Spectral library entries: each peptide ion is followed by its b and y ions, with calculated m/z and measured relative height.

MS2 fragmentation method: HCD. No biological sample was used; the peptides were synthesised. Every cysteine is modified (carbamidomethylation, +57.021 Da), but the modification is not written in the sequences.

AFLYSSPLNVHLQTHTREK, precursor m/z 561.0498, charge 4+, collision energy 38
	147.1128:18 <y1>
	219.1128:100 <b2>
	276.1554:4 <y2>
	332.1969:18 <b3>
	432.2565:8 <y3>
	450.2383:3 <y7^2+>
	506.7803:8 <y8^2+>
	524.9584:38 <y13^3+>
	533.3042:31 <y4>
	553.9691:5 <y14^3+>
	575.3098:43 <y9^2+>
	624.8440:16 <y10^2+>
	670.3631:17 <y5>
	681.8655:56 <y11^2+>
	738.4075:37 <y12^2+>
	771.4108:31 <y6>
	786.9339:65 <y13^2+>
	830.4499:28 <y14^2+>
	873.9659:34 <y15^2+>
	879.4611:3 <b8>
	899.4694:43 <y7>
	955.4976:4 <y16^2+>
	1012.5534:39 <y8>
	1149.6123:45 <y9>
	1248.6808:13 <y10>
	1362.7236:10 <y11>

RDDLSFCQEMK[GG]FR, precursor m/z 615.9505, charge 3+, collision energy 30
	175.1190:20 <y1>
	322.1874:20 <y2>
	387.1623:16 <b3>
	412.7078:5 <y5^2+>
	500.2463:27 <b4>
	556.7524:10 <y7^2+>
	564.3253:44 <y3>
	587.2784:90 <b5>
	695.3657:67 <y4>
	734.3468:100 <b6>
	824.4083:69 <y5>
	894.3774:23 <b7>
	952.4669:49 <y6>
	1022.4360:11 <b8>
	1112.4976:12 <y7>

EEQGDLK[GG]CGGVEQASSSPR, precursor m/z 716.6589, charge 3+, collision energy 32
	259.0925:13 <b2>
	272.1717:36 <y2>
	359.2037:34 <y3>
	446.2358:38 <y4>
	533.2678:90 <y5>
	604.3049:90 <y6>
	644.2853:13 <b11^2+>
	732.3635:91 <y7>
	738.8466:23 <y13^2+>
	861.4061:100 <y8>
	960.4745:16 <y9>
	1017.4960:17 <y10>
	1074.5175:41 <y11>
	1234.5481:55 <y12>

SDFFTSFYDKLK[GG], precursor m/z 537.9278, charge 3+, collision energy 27
	131.0815:5 <y1^2+>
	203.0663:55 <b2>
	261.1557:26 <y1>
	350.1347:38 <b3>
	374.2398:15 <y2>
	390.7162:18 <y5^2+>
	464.2504:19 <y6^2+>
	497.2031:6 <b4>
	502.3347:14 <y3>
	507.7664:8 <y7^2+>
	558.2902:28 <y8^2+>
	598.2507:5 <b5>
	617.3617:63 <y4>
	631.8244:23 <y9^2+>
	685.2828:7 <b6>
	705.3586:16 <y10^2+>
	780.4250:100 <y5>
	832.3512:4 <b7>
	927.4935:35 <y6>
	1014.5255:41 <y7>
	1115.5731:26 <y8>

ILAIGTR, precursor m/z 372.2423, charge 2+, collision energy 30
	175.1190:52 <y1>
	227.1754:19 <b2>
	298.2125:2 <b3>
	333.1881:12 <y3>
	446.2722:19 <y4>
	517.3093:100 <y5>
	630.3933:85 <y6>

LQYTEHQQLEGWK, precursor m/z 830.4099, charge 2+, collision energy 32
	147.1128:36 <y1>
	242.1499:100 <b2>
	333.1921:18 <y2>
	390.2136:51 <y3>
	405.2133:13 <b3>
	506.2609:4 <b4>
	513.2618:17 <y8^2+>
	514.7434:3 <b8^2+>
	519.2562:21 <y4>
	571.2855:1 <b9^2+>
	577.7831:3 <y9^2+>
	628.3069:12 <y10^2+>
	632.3402:18 <y5>
	635.3035:4 <b5>
	664.3175:1 <b11^2+>
	709.8386:43 <y11^2+>
	757.3572:2 <b12^2+>
	760.3988:19 <y6>
	772.3624:12 <b6>
	773.8679:7 <y12^2+>
	888.4574:25 <y7>
	900.4210:21 <b7>
	1025.5164:40 <y8>
	1028.4796:15 <b8>
	1141.5636:10 <b9>
	1154.5588:20 <y9>
	1255.6066:31 <y10>
	1270.6062:11 <b10>
	1327.6277:12 <b11>
	1418.6699:38 <y11>
	1513.7070:2 <b12>

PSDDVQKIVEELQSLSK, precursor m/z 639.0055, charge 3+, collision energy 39
	147.1128:25 <y1>
	185.0921:24 <b2>
	234.1448:63 <y2>
	300.1190:25 <b3>
	347.2289:23 <y3>
	415.1460:100 <b4>
	434.2609:55 <y4>
	442.2296:8 <b8^2+>
	467.2480:2 <y8^2+>
	491.7638:2 <b9^2+>
	514.2144:45 <b5>
	562.3195:23 <y5>
	620.8064:5 <b11^2+>
	637.3718:4 <y11^2+>
	642.2729:42 <b6>
	675.4036:29 <y6>
	741.3777:3 <b13^2+>
	770.3679:23 <b7>
	804.4462:28 <y7>
	865.9622:2 <y15^2+>
	883.4520:6 <b8>
	909.4782:6 <y16^2+>
	933.4888:43 <y8>
	982.5204:2 <b9>
	1032.5571:51 <y9>
	1145.6412:22 <y10>
	1240.6056:3 <b11>
	1273.7362:12 <y11>
	1401.7948:3 <y12>

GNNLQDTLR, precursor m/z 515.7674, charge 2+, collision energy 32
	172.0717:31 <b2>
	175.1190:16 <y1>
	286.1146:24 <b3>
	288.2030:9 <y2>
	373.2138:3 <y6^2+>
	389.2507:26 <y3>
	399.1987:7 <b4>
	430.2352:2 <y7^2+>
	487.2567:2 <y8^2+>
	504.2776:61 <y4>
	632.3362:100 <y5>
	745.4203:35 <y6>
	859.4632:25 <y7>

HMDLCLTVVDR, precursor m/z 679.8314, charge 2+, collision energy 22
	175.1190:22 <y1>
	269.1067:83 <b2>
	384.1336:24 <b3>
	389.2143:5 <y3>
	497.2177:13 <b4>
	589.3304:13 <y5>
	657.2484:4 <b5>
	702.4145:4 <y6>
	862.4451:30 <y7>
	871.3801:4 <b7>
	970.4485:4 <b8>
	975.5292:25 <y8>
	1069.5168:5 <b9>
	1090.5562:100 <y9>
	1184.5438:21 <b10>
	1221.5966:37 <y10>

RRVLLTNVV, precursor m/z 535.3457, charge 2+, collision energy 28
	118.0863:9 <y1>
	217.1547:13 <y2>
	263.1846:2 <b4^2+>
	313.2095:5 <b2>
	319.7267:4 <b5^2+>
	370.2505:8 <b6^2+>
	412.2779:3 <b3>
	427.2720:79 <b7^2+>
	476.8062:100 <b8^2+>
	525.3620:3 <b4>
	638.4460:2 <b5>
	853.5366:14 <b7>

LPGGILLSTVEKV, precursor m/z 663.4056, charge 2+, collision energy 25
	211.1441:8 <b2>
	246.1812:10 <y2>
	268.1656:2 <b3>
	325.1870:7 <b4>
	375.2238:5 <y3>
	438.2711:12 <b5>
	474.2922:2 <y4>
	551.3552:10 <b6>
	575.3399:3 <y5>
	604.8661:3 <b12^2+>
	606.8635:100 <y12^2+>
	662.3719:10 <y6>
	664.4392:7 <b7>
	751.4713:1 <b8>
	775.4560:8 <y7>
	852.5189:2 <b9>
	888.5400:13 <y8>
	951.5873:4 <b10>
	1001.6241:2 <y9>
	1058.6456:2 <y10>
	1080.6299:11 <b11>
	1115.6670:14 <y11>
	1212.7198:3 <y12>